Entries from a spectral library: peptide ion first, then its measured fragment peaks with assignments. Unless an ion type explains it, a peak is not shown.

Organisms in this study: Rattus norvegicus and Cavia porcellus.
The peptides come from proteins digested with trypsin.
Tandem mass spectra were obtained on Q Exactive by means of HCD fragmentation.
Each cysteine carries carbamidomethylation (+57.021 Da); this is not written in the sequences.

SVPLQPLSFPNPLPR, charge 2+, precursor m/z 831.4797
120.081 | 24 "Imm-F";
159.113 | 9 "a2";
169.098 | 4 "b2-18";
169.134 | 4 "internal VP-28";
173.129 | 12 "internal LS-28";
175.120 | 16 "y1";
183.115 | 5 "internal LS-18";
183.150 | 54 "internal PL-28";
187.109 | 6 "b2";
197.129 | 6 "internal VP";
201.124 | 11 "internal LS";
211.145 | 49 "internal PL";
212.104 | 11 "internal PN";
226.120 | 8 "internal QP";
242.151 | 15 "internal LQ";
255.147 | 8 "y2-17";
272.173 | 11 "y2";
280.167 | 5 "internal PLS-18";
284.162 | 5 "b3";
298.177 | 5 "internal PLS";
339.204 | 53 "internal PLQ";
422.243 | 5 "internal PNPL";
482.311 | 13 "y4";
579.331 | 5 "y5-17";
624.353 | 13 "y11-18(2+)";
676.385 | 5 "y6-17";
693.408 | 33 "y6";
840.478 | 11 "y7";
927.509 | 17 "y8";
1040.592 | 9 "y9";
1120.630 | 5 "y10-17";
1137.647 | 100 "y10";
1248.682 | 7 "y11-17";
1265.704 | 5 "y11"
Probability: 99%

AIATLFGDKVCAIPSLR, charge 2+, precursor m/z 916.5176
155.082 | 13 "internal AT-18";
157.134 | 62 "a2";
158.093 | 14 "y1-17";
167.082 | 11 "internal PS-18";
173.093 | 22 "internal AT";
173.129 | 15 "internal SL-28";
175.120 | 75 "y1";
183.150 | 20 "internal IP-28";
185.093 | 24 "internal PS";
185.129 | 70 "b2";
187.145 | 18 "internal TL-28";
197.129 | 17 "internal TL-18";
201.124 | 19 "internal SL";
211.145 | 16 "internal IP";
215.140 | 25 "internal TL";
233.166 | 21 "internal LF-28";
256.166 | 26 "b3";
261.161 | 20 "internal LF";
268.166 | 43 "internal IAT-18";
286.178 | 14 "internal IAT";
339.204 | 54 "b4-18";
357.216 | 35 "b4";
455.264 | 31 "y4-17";
472.290 | 100 "y4";
585.380 | 16 "y5";
656.414 | 22 "y6";
816.446 | 54 "y7";
1043.608 | 49 "y9";
1158.645 | 13 "y10";
1215.660 | 57 "y11";
1362.726 | 51 "y12"
Probability: 99%

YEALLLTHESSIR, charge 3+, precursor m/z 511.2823
110.072 | 70 "Imm-H";
136.077 | 100 "Imm-Y";
158.094 | 12 "y1-17";
175.120 | 62 "y1";
265.120 | 13 "a2";
288.205 | 10 "y2";
462.274 | 7 "y4";
591.315 | 8 "y5";
728.373 | 8 "y6";
829.422 | 9 "y7";
942.502 | 7 "y8"
Probability: 95%

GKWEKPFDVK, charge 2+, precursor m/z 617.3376
102.056 | 11 "Imm-E";
120.081 | 27 "Imm-F";
129.103 | 100 "y1-18";
130.087 | 20 "y1-17";
147.113 | 26 "y1";
159.092 | 10 "Imm-W";
169.098 | 7 "b2-17";
186.124 | 17 "b2";
246.182 | 16 "y2";
372.204 | 4 "b3";
605.332 | 11 "y5"
Probability: 95%